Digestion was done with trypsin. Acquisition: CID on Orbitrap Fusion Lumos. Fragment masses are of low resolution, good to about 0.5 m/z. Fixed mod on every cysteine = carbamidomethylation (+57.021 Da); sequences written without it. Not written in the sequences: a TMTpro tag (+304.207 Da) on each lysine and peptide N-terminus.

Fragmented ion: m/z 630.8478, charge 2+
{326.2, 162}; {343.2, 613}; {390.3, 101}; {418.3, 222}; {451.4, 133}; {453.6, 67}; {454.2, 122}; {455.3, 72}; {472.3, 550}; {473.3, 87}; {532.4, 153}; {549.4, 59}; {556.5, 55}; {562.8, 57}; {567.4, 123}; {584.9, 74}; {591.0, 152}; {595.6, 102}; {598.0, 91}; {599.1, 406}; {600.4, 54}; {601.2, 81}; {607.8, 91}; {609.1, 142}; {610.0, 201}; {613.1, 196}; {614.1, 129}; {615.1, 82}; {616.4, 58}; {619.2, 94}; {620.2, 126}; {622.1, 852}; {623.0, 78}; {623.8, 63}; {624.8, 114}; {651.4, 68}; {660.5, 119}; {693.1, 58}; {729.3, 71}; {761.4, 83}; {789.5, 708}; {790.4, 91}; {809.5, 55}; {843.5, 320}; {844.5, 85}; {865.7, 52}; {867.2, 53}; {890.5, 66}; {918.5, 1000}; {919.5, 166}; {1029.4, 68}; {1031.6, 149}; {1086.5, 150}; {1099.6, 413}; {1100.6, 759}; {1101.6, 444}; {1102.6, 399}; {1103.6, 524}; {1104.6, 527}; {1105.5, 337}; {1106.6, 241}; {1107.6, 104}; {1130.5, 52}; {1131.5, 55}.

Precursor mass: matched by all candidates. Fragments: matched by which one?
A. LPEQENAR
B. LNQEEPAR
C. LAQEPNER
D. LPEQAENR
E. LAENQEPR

Answer: B
Series b and y, matched ions: 3 for A, 11 for B, 3 for C, 3 for D and 3 for E.

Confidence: almost certain
Matched peaks: y3-NH3 326.2; y3 343.2; a1 390.3; b1 418.3; y4-H2O 454.2; y4 472.3; y4 M+1 473.3; b2 532.4; y5 601.2; p-H2O²⁺ 622.1; b3 660.5; y6 729.3; b4 789.5; b4 M+1 790.4; y7 843.5; y7 M+1 844.5; a5 890.5; b5 918.5; b5 M+1 919.5; b7 1086.5